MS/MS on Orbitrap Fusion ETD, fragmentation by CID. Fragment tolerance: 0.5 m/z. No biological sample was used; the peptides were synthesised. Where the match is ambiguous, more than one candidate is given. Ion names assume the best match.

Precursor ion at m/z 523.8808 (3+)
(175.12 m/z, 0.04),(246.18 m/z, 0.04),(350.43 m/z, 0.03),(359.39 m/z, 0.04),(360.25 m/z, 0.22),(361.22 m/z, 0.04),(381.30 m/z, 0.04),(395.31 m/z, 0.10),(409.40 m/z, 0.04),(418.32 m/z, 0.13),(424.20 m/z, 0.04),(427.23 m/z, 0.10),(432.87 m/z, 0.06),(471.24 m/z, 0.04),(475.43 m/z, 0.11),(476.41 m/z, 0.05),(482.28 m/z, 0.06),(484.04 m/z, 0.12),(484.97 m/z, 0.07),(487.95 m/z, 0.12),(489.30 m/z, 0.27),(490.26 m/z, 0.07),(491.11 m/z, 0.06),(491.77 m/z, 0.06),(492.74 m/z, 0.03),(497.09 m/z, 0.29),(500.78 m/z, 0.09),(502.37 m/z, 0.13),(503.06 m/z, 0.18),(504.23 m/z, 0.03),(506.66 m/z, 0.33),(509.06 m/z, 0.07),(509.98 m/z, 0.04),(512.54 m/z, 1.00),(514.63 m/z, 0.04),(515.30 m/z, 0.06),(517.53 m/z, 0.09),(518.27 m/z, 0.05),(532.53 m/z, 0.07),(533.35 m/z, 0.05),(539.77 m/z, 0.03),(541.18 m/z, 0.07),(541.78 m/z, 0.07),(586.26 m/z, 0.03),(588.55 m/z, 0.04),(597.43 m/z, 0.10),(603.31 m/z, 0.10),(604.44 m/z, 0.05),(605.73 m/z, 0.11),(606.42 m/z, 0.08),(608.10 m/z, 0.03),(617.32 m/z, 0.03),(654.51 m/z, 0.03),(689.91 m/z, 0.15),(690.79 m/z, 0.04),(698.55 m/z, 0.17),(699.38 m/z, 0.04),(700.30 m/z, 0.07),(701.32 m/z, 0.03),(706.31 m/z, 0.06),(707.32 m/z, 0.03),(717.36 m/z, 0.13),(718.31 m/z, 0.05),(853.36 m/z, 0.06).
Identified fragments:
246.18 y2 +AR
360.25 y3 +N
489.30 y4 +E
603.31 y5 +N
717.36 y6 +N
359.39 y6^2
432.87 y7^2 +M[Oxidation]
706.31 b6
853.36 b7 +M[Oxidation]
427.23 b7^2
484.04 b8^2 +N
605.73 b10^2 +NE
471.24 y4-18
586.26 y5-17
418.32 b7-18^2
475.43 b8-18^2 or b4
698.55 y11^2 or b12^2
361.22 y3 iso1
490.26 y4 iso1
604.44 y5 iso1
707.32 b6 iso1
718.31 y6 iso1
Leading candidate: SSYHC[Carbamidomethyl]AM[Oxidation]NNENAR
Match probability: 99%
Calculated monoisotopic mass: 1568.6096 Da | Explained intensity: 33%